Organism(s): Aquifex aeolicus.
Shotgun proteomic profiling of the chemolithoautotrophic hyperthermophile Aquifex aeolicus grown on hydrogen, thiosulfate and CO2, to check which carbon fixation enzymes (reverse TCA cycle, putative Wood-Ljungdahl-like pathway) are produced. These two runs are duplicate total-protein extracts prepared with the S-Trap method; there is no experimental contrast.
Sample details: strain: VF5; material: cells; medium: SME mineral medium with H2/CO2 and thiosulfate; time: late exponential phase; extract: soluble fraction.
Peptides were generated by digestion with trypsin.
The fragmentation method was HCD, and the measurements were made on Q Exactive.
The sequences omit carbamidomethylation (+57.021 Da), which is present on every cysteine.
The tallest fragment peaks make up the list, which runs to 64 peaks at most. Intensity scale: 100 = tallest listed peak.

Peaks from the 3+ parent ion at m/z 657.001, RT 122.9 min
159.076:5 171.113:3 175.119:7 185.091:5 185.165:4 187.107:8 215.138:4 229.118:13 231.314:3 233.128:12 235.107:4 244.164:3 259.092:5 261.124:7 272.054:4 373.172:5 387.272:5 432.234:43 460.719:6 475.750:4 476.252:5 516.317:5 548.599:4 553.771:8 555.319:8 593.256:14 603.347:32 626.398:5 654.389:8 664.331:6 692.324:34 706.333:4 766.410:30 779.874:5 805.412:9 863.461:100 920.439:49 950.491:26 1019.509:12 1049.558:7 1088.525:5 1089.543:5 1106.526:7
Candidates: {"KEDGYVIDVSPYSEVLR": 0.99}
Molecular formula: C88H137N21O30; Monoisotopic mass: 1967.9840 Da; Stretches of unproven order: K1-D3, G4-Y5, V15-L16
Peaks accounted for: 175.12: y1, 387.27: y3, 516.32: y4, 603.35: y5, 766.41: y6, 863.46: y7, 432.23: y7^2, 950.49: y8, 475.75: y8^2, 1049.56: y9, 373.17: b3, 593.26: b5, 692.32: b6, 805.41: b7, 920.44: b8, 460.72: b8^2, 1019.51: b9, 1106.53: b10, 553.77: b10^2, 1088.53: b10-H2O, 664.33: a6, 185.09: int. SP, 187.11: int. VS, 229.12: int. ID, 233.13: int. PY-CO, 261.12: int. PY